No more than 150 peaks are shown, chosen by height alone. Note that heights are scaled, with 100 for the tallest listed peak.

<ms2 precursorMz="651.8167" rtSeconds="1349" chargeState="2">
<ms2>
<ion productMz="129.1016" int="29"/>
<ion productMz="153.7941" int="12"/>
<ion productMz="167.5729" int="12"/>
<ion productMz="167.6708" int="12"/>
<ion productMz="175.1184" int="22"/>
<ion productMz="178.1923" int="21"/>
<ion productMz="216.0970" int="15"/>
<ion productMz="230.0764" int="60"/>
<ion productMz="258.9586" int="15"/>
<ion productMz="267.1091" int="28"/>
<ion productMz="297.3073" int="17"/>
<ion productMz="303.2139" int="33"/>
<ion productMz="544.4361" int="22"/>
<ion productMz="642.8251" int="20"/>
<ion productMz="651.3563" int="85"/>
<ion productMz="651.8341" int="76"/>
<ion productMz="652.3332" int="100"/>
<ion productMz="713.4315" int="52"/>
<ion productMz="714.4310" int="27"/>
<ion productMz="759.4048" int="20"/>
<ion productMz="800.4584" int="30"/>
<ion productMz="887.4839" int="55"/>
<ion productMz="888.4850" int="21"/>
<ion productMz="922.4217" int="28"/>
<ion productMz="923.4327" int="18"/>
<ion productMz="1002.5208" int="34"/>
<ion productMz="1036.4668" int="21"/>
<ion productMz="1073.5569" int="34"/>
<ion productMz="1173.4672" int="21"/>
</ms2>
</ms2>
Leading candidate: DNADSSPVVDKR
Probability: 99%
Alternative assignments: nothing close
Modified residues: none
Theoretical neutral mass: 1301.6212 Da
Error: -1.8 ppm
Matched intensity: 39%
Bond coverage: 7 of 11
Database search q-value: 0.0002
Order taken from the database: D1-N2, P7-D10
Annotation: y1 at 175.1184; y2 at 303.2139; y6 at 713.4315; y7 at 800.4584; y8 at 887.4839; y9 at 1002.5208; y10 at 1073.5569; b2 at 230.0764; y6 iso1 at 714.4310; y8 iso1 at 888.4850

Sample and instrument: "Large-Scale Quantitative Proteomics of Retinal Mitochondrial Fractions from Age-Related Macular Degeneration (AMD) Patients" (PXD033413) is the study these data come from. Source species: Homo sapiens. Recorded for this sample: material: retinal pigment epithelium, organelle-enriched fraction; clinical group: no AMD (Minnesota Grading System stage 1). Digestion: trypsin. Measurements were performed with Orbitrap Fusion Lumos as the instrument.